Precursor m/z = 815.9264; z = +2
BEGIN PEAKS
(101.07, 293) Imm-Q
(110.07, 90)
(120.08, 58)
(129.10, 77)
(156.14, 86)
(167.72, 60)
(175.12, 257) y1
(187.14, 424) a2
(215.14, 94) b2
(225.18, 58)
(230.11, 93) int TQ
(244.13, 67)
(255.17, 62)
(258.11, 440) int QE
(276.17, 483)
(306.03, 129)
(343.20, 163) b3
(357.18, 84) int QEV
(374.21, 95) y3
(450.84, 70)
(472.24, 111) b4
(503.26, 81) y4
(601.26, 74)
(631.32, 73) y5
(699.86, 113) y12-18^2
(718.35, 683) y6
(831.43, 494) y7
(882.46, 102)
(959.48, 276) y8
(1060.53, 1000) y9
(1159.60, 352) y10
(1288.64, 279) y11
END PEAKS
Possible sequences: {"TLQEVTQLSQEAQR": "99%"}
Modifications: none
Bond coverage: 11 of 13
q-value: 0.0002
Organism: Homo sapiens

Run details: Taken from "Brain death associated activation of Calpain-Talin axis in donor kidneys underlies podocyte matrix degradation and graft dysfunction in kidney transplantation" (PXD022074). In terms of species, the sample is from Homo sapiens. Experimental condition: run type: fraction series; material: kidney cortex biopsy, pooled; fraction: gel slice 07. The protease used was trypsin. The spectra were recorded on Q Exactive HF.